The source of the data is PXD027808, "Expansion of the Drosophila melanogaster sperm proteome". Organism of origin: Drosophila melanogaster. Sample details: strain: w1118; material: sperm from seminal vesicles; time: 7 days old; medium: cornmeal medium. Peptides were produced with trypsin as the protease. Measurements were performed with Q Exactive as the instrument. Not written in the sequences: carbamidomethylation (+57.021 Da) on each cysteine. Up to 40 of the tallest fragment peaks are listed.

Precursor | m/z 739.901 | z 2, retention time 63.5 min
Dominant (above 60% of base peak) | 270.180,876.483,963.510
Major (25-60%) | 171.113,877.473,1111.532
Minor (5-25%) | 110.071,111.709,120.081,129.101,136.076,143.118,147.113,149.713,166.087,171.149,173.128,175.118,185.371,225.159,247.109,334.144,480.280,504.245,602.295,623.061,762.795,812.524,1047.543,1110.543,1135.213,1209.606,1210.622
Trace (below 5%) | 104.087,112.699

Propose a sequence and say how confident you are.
{"GLVVM[Oxidation]SPAVEAVYK": "very high"}

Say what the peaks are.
[(129.10, "y1-H2O"), (136.08, "immonium Y"), (143.12, "a2"), (147.11, "y1"), (171.11, "b2"), (247.11, "int(VM[Oxidation])"), (270.18, "b3"), (334.14, "int(VM[Oxidation]S)"), (480.28, "y4"), (876.48, "y8"), (963.51, "y9"), (1110.54, "y10"), (1209.61, "y11")]